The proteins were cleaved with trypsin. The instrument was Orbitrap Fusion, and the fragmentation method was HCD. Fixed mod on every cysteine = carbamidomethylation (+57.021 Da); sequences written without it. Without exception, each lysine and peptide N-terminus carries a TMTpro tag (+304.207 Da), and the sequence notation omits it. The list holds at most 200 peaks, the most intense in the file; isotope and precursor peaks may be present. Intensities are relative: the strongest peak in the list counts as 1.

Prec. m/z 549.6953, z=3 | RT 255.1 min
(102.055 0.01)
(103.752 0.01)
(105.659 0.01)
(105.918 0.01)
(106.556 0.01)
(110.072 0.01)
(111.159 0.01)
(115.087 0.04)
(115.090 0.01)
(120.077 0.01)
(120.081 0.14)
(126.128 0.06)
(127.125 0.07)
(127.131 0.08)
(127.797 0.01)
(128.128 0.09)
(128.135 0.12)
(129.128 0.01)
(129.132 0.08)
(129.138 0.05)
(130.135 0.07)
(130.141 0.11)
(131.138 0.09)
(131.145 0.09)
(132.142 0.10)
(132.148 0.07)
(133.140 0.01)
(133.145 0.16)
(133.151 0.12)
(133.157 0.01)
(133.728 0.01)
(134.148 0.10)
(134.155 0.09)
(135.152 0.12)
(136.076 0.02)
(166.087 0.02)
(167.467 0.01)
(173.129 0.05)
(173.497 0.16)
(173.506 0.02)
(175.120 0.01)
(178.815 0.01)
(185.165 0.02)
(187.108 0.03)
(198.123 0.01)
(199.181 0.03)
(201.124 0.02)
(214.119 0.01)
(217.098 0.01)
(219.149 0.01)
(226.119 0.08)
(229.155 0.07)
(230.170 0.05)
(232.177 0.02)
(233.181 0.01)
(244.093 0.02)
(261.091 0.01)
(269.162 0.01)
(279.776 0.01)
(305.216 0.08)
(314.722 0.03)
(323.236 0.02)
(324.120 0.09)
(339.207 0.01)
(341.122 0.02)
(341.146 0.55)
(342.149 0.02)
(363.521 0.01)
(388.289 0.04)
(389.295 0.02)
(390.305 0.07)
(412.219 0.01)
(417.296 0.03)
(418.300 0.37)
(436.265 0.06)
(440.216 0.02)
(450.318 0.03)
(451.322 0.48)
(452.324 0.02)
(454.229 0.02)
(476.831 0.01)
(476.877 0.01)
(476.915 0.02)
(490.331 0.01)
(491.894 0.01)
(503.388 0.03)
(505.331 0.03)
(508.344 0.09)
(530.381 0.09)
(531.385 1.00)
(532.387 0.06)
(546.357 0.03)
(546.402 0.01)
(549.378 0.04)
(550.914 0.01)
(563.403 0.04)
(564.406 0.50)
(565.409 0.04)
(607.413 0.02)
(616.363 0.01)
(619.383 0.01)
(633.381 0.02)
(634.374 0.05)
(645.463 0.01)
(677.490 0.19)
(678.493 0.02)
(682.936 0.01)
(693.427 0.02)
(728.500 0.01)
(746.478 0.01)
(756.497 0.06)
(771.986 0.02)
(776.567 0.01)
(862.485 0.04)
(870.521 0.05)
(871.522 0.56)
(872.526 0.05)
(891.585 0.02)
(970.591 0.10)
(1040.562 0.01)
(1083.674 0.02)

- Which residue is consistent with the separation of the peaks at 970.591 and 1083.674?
  A difference of 113.083 is observed; it matches leucine or isoleucine (L/I), residue mass 113.084.

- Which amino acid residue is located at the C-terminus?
  Lysine (K)

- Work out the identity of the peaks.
  - 126.13: reporter
- 127.13: reporter
- 127.13: reporter
- 128.13: reporter
- 128.14: reporter
- 129.13: reporter
- 129.13: reporter
- 129.14: reporter
- 130.14: reporter
- 130.14: reporter
- 131.14: reporter
- 131.15: reporter
- 132.14: reporter
- 132.15: reporter
- 133.14: reporter
- 133.15: reporter
- 133.15: reporter
- 133.16: reporter
- 134.15: reporter
- 134.16: reporter
- 135.15: reporter
- 198.12: internal PQ-CO
- 226.12: internal PQ
- 244.09: internal QD
- 305.22: tag ion
- 341.15: internal PQD
- 342.15: internal PQD isotope
- 390.31: a1
- 418.30: b1
- 440.22: internal PQDV
- 451.32: y1
- 452.32: y1 isotope
- 454.23: internal LPQD
- 503.39: a2
- 531.39: b2
- 532.39: b2 isotope
- 564.41: y2
- 565.41: y2 isotope
- 677.49: y3
- 678.49: y3 isotope
- 728.50: a4
- 756.50: b4
- 871.52: b5
- 872.53: b5 isotope
- 891.59: y5
- 970.59: b6
- 1083.67: b7

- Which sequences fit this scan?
  ILPQDVILK
Probability: 99%

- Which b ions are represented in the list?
  b1, b2, b4, b5, b6 and b7.

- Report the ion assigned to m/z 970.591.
  m/z 970.591, ion b6, the first 6 residues (ILPQDV), charge 1+.

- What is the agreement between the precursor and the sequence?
  A theoretical m/z of 549.6949 puts the error at +0.8 ppm.